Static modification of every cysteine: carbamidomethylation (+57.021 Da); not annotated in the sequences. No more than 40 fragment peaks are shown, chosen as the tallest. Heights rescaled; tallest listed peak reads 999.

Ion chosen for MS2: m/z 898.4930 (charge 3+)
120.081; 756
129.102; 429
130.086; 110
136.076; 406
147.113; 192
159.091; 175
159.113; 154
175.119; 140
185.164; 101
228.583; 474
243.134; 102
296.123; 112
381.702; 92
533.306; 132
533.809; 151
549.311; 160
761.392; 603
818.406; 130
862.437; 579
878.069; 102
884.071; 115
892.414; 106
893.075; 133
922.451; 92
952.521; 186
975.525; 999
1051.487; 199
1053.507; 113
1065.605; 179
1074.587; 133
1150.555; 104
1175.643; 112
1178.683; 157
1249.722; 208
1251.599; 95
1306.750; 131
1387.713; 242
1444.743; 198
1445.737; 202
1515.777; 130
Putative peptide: KHPLDTLFLLAGPDTVLTPDFLNR
Reliability: 99%
Molecular formula: C125H197N31O35; Calculated mass: 2692.4588 Da; Precursor error: -0.6 ppm; Explained intensity: 60%; Backbone bonds with an ion: 12 of 23; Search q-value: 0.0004; Taxon: Homo sapiens
Annotation: 175.119 is y1, 549.311 is y4, 761.392 is y6, 862.437 is y7, 975.525 is y8, 1074.587 is y9, 1175.643 is y10, 1387.713 is y12, 1444.743 is y13, 1515.777 is y14, 952.521 is b8, 1065.605 is b9, 533.306 is b9^2+, 1178.683 is b10, 1249.722 is b11, 1306.750 is b12, 120.081 is Imm-F, 533.809 is b9^2+ M+1, 1445.737 is y13 M+1

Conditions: The sample was sourced from Homo sapiens. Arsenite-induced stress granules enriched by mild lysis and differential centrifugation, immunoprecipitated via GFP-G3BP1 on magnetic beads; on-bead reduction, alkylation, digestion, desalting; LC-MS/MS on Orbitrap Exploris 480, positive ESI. Conditions of this sample: material: stress granule immunoprecipitate; genotype: FUS wild type; treatment: anti-GFP pull-down (GFP-G3BP1); stress: sodium arsenite 0.5 mM. Cleaved with trypsin. Spectra were recorded on Orbitrap Exploris 480 using HCD fragmentation.